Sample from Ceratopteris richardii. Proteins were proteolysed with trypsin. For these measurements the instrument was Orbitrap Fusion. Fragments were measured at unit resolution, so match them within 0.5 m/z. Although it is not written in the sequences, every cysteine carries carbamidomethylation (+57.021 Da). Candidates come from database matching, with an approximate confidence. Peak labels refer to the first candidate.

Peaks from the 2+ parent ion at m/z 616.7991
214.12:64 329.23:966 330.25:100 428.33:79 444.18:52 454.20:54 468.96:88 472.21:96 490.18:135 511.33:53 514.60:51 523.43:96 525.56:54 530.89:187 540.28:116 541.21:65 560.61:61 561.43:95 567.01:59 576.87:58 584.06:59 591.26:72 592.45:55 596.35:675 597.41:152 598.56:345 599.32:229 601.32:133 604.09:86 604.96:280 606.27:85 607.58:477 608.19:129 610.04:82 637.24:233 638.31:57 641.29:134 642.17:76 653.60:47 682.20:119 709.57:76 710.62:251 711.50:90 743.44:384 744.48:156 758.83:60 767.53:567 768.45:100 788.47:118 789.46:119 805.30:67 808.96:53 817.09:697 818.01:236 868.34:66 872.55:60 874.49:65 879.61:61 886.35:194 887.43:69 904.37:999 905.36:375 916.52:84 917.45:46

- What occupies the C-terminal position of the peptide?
  R = arginine.

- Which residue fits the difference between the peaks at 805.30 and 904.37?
  Observed 99.07, residue mass 99.07, matched to valine (V).

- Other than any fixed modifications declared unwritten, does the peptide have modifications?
  The answer is no.

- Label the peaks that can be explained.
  {"y3": 329.23, "y4": 428.33, "y6": 596.35, "y7": 743.44, "y8": 872.55, "y10++": 530.89, "b5": 490.18, "b6": 637.24, "b8": 805.30, "b9": 904.37, "y2-H2O": 214.12, "b5-H2O": 472.21, "b9-H2O": 886.35, "parent-H2O++": 607.58, "y6 iso1": 597.41, "b6 iso1": 638.31, "y7 iso1": 744.48, "b9-H2O iso1": 887.43, "b9 iso1": 905.36}

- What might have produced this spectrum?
  DGSTEFPAVPGR [0.99]